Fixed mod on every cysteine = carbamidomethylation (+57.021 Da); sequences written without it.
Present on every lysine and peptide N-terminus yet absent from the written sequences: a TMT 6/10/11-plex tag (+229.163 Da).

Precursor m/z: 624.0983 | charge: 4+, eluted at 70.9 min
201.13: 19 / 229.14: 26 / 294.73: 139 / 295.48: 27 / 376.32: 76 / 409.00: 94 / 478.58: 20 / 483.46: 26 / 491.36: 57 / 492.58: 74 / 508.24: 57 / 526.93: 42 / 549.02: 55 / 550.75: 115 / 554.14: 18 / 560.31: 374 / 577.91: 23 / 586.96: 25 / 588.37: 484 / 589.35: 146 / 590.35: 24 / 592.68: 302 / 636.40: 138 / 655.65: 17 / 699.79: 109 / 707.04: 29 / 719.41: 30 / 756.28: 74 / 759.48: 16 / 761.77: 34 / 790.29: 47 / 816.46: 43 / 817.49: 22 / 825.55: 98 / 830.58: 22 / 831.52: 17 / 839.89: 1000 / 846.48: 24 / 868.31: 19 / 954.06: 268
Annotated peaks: -
Candidate: not identified
Precursor neutral mass: 2492.364 Da

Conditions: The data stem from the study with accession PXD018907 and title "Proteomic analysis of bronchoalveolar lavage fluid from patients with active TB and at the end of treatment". The material is from Homo sapiens. Sample details: material: bronchoalveolar lavage fluid supernatant; mixed groups: active TB pretreatment and end of treatment in one TMT set; extract: albumin and IgG depleted, C18 StageTip fractionated peptides; fraction: fraction 8. The protease used was trypsin. MS instrument: Orbitrap Fusion Lumos | fragmentation: CID. Expect fragment mass errors of up to 0.5 m/z.